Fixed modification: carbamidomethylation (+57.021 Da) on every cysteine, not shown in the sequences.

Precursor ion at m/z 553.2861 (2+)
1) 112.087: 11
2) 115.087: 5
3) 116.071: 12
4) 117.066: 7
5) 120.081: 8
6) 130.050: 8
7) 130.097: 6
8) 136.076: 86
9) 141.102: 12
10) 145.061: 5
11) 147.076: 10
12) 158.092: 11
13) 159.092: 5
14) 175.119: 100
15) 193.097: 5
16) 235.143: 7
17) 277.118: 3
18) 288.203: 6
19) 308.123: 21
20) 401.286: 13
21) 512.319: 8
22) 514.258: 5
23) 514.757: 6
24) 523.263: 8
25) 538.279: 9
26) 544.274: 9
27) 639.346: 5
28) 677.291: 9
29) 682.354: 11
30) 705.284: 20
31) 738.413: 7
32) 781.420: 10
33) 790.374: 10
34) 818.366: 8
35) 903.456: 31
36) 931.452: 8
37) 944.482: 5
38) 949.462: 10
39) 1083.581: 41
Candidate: SGYVFELLR plus a sodium ion in place of a proton (+21.982 Da), site not determined - fairly confident, 90%
Protein match: Histidine-rich glycoprotein (Hrg, Q9ESB3); Taxon: Mus musculus; Precursor neutral mass: 1104.558 Da
Annotated peaks: {"112.087": "Imm-R-NH3", "117.066": "a2", "120.081": "Imm-F", "136.076": "Imm-Y", "145.061": "b2", "158.092": "y1-NH3", "175.119": "y1", "288.203": "y2", "308.123": "b3", "401.286": "y3", "544.274": "prec-H2O^2+", "677.291": "a6", "682.354": "y5-NH3", "705.284": "b6", "781.420": "y6-NH3", "790.374": "a7", "818.366": "b7", "903.456": "a8", "931.452": "b8", "944.482": "y7-NH3"}

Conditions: The material is from Mus musculus. Proteins were proteolysed with trypsin. Which instrument? Q Exactive.